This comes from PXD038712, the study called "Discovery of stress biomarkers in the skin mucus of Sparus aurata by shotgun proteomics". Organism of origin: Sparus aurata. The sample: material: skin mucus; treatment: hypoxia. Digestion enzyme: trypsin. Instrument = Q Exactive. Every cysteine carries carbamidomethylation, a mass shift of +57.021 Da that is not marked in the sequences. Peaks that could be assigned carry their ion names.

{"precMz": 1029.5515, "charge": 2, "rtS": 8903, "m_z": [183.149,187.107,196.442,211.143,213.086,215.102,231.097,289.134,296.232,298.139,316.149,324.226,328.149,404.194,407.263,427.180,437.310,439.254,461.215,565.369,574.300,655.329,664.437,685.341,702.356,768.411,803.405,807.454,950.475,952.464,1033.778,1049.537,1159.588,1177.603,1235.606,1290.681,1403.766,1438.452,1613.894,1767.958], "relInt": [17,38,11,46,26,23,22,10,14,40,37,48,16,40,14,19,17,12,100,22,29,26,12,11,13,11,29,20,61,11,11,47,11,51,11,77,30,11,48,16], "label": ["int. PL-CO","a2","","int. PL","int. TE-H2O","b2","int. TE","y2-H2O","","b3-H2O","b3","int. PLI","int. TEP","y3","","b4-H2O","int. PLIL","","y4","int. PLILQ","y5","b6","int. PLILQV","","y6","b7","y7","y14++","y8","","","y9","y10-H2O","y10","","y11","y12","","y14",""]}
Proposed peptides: {"DVTEPLILQVFTQIGPCK": 0.99}
Chemical formula: C93H152N22O28S
Theoretical neutral mass: 2057.0867 Da
Mass error: +0.8 ppm